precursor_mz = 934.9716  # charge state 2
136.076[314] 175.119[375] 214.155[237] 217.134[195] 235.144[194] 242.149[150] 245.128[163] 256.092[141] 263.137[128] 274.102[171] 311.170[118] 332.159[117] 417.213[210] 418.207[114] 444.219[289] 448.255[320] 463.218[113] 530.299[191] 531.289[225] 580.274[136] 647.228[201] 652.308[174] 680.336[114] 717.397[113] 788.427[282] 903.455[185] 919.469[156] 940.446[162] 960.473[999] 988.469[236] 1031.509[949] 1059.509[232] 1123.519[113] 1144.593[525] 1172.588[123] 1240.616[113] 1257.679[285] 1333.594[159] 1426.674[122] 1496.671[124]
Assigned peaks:
175.12: y1 +R
418.21: y3 +QD
531.29: y4 +L
717.40: y6 +SV
788.43: y7 +A
903.46: y8 +D
960.47: y9 +G
1031.51: y10 +A
1144.59: y11 +L
1257.68: y12 +L
263.14: b2 +YV
245.13: b2-18
235.14: a2
214.16: int LQ-28
242.15: int LQ
256.09: int DAS-18
274.10: int DAS
463.22: int S(fo)YAL
136.08: Imm-Y
Best candidate: YVS(fo)YALLAGDASVLQDR (0.45); alternatively anything else (0.55)
Precursor neutral mass: 1867.929 Da

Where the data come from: Digestion: trypsin. Acquired on Q Exactive with HCD.